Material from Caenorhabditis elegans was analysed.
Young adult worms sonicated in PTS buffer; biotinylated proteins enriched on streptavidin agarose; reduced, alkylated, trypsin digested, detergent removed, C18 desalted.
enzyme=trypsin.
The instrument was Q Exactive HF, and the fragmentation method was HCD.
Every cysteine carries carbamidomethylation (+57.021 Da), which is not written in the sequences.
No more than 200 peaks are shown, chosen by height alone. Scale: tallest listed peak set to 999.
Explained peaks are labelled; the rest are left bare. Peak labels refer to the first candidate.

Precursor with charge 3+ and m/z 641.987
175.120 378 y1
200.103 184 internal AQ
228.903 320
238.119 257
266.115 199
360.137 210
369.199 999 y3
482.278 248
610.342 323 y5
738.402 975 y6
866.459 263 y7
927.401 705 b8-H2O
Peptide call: QTAQCLENLQQQLGHR (90%)
Elemental formula: C78H130N28O27S
Theoretical neutral mass: 1922.9381 Da
Matched intensity: 76%
Bond coverage: 5 of 15
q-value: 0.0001
Organism: Caenorhabditis elegans
Neutral mass: 1922.939 Da